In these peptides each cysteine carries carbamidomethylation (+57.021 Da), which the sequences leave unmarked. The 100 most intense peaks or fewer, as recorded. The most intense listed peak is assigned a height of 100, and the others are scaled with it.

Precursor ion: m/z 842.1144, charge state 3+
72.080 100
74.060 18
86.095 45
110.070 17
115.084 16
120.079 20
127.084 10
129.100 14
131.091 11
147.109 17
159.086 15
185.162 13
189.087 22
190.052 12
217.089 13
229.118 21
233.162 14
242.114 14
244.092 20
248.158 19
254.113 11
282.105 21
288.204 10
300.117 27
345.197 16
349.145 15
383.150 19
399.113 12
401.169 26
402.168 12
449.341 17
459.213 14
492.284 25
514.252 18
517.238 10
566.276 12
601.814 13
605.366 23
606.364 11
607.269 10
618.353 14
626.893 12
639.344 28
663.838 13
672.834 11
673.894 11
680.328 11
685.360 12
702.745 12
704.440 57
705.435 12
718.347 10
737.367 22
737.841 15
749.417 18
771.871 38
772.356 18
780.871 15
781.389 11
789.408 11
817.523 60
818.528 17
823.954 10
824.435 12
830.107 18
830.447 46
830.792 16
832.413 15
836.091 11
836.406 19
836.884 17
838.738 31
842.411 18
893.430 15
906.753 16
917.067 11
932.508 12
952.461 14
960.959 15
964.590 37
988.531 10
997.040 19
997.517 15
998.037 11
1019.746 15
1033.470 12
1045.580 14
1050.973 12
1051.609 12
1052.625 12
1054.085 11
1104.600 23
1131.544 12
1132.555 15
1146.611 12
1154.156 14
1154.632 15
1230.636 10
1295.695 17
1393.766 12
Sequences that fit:
* DTTTLEENKVVENSFIVIMITK [0.99]
Elemental formula: C111H186N26O38S
Calculated mass: 2523.3142 Da
Precursor mass error: +2.8 ppm
Intensity explained: 48%
Cleavages seen: 14 of 21
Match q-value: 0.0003
Measured neutral mass: 2523.321 Da
Order not fixed by the main ion series: D1-T2, T3-L5, E7-V10, M19-I20
Explained peaks:
72.080 imm. V
74.060 y1^2+
86.095 imm. L/I
120.079 imm. F
129.100 y1-H2O
189.087 a2
229.118 int VE
244.092 int EN
248.158 y2
300.117 b3-H2O
401.169 b4-H2O
402.168 b4-H2O isotope
492.284 y4
514.252 b5-H2O
566.276 b10^2+
605.366 y5
606.364 y5 isotope
639.344 y11-NH3^2+
680.328 b12^2+
704.440 y6
737.367 b13^2+
771.871 b14-H2O^2+
772.356 b14-NH3^2+
780.871 b14^2+
817.523 y7
818.528 y7 isotope
836.091 precursor-H2O^3+
932.508 y16^2+
964.590 y8
997.040 y17^2+
1051.609 y9
1131.544 b10
1132.555 b10 isotope
1154.632 y20^2+
1230.636 b11
1393.766 y12

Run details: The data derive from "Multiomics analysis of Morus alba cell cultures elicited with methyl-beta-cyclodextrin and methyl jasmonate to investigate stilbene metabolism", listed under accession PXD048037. The material is from Morus alba. Morus alba cell suspension cultures were elicited with methyl-beta-cyclodextrin plus methyl jasmonate to study stilbene biosynthesis. Elicited and control cultures were sampled over a time course, and label-free proteomics was run at 24, 48 and 72 hours alongside RNA-seq used to reannotate the genome. For digestion, trypsin was used. Precursors were fragmented using CID; instrument: 6550 iFunnel Q-TOF LC/MS.